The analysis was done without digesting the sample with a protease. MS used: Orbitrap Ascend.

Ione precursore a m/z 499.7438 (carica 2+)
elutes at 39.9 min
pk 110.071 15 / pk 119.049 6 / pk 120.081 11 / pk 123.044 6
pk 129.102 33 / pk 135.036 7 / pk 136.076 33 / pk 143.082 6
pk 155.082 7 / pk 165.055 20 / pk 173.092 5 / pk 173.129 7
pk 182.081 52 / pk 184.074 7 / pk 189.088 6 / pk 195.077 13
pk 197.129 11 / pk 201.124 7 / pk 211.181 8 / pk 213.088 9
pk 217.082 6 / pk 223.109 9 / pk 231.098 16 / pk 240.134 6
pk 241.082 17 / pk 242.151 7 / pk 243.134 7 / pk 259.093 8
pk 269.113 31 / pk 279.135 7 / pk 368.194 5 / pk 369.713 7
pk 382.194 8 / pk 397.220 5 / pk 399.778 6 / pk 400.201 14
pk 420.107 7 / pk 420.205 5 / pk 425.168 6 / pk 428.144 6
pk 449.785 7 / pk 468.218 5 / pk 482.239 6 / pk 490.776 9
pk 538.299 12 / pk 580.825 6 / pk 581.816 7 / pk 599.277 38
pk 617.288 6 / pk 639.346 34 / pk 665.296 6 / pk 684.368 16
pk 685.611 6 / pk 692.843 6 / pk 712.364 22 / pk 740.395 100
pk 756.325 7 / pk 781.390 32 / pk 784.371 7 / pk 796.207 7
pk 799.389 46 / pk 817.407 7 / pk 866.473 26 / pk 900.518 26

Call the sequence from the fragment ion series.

Taking the precursor at m/z 499.7438 with its charge of 2+, we get a neutral mass of 997.473 Da.

y series (read from the C-terminus; start 19.018, water plus a proton):
y1 182.081: +163.063 = Y
y2 269.113: +87.032 = S
y3 382.194: +113.081 = L/I
y4 538.299: +156.105 = R
y5 639.346: +101.047 = T
y6 740.395: +101.049 = T
Intact peptide (MH+) less the final y ion: 258.09 = maybe E + E

b ladder (N-terminus first), start = proton (1.007):
b2 259.093: +258.086 = maybe E + E
b(n) 617.288: +358.195 = a stretch of undetermined residues
b(n) 817.407: +200.119 = maybe L/I + S, or T + V; order not shown
(MH+ - H2O) less the final b ion: 163.06 = Y

The steps fix [gap 258.086]TTRLSY, where a mass stands for residues that they leave open. Read L as L or I.

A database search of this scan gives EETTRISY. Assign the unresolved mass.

The gap of 258.086 is EE, calculated 258.085.
Its calculated mass is 997.472 Da, and the precursor gives 997.473.

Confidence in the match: 99%
Matched peaks: imm. Y = 136.076, IS-CO internal = 173.129, y1 = 182.081, IS internal = 201.124, a2 = 231.098, b2-H2O = 241.082, b2 = 259.093, y2 = 269.113, y3 = 382.194, b7-H2O^2 = 400.201, y4 = 538.299, b5-H2O = 599.277, b5 = 617.288, y5 = 639.346, b6-H2O = 712.364, y6 = 740.395, b7-H2O = 799.389, b7 = 817.407